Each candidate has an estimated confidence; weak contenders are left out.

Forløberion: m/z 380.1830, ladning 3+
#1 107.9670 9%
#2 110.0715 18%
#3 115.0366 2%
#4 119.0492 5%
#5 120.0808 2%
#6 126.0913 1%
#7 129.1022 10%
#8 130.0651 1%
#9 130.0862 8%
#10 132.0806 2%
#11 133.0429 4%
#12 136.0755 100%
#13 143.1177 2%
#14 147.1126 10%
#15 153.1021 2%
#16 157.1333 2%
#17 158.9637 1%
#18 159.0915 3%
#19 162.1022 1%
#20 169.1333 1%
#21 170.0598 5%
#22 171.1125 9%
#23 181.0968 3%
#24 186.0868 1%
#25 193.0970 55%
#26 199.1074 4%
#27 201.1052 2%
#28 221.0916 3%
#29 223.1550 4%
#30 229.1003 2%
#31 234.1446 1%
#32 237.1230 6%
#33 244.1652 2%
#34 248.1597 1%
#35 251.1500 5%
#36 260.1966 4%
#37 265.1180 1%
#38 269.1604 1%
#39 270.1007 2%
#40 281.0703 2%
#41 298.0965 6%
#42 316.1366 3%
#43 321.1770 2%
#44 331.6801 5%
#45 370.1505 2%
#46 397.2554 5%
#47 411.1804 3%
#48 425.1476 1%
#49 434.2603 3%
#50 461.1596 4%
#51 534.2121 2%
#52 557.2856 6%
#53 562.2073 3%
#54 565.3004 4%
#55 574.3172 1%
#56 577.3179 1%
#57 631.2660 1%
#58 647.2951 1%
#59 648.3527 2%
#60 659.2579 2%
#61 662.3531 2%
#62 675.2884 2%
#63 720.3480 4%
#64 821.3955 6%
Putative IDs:
#1 GYPTYC(+57.02)HLK - 0.99
Modified residues: carbamidomethylation on C6
Formula: C52H75N13O14S
Calculated mass: 1137.5277 Da
Mass error: -0.5 ppm
Explained intensity: 77%
Stretches of unproven order: G1-Y2
Peak assignments: imm(Y) = 136.0755; a2 = 193.0970; imm(H) = 110.0715; y1 = 147.1126; y1-H2O = 129.1022; int(PT-CO) = 171.1125; y1-NH3 = 130.0862; int(C(+57.02)H) = 298.0965; int(TY-CO) = 237.1230; y6 = 821.3955; y4 = 557.2856; int(HL) = 251.1500; y3 = 397.2554; y5 = 720.3480; int(HL-CO) = 223.1550; imm(C(cam)) = 133.0429; int(YC(+57.02)H) = 461.1596; int(PT) = 199.1074; y2 = 260.1966; int(PT-H2O) = 181.0968; int(TYC(+57.02)H) = 562.2073; int(C(+57.02)HL) = 411.1804; b2 = 221.0916; int(C(+57.02)H-CO) = 270.1007; int(PTYC(+57.02)H) = 659.2579; int(TYC(+57.02)) = 425.1476; int(TY) = 265.1180

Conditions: Sample species: Rattus norvegicus. Recorded for this sample: method: nanoLC-MS/MS, data-dependent acquisition, label-free. Digestion was done with trypsin.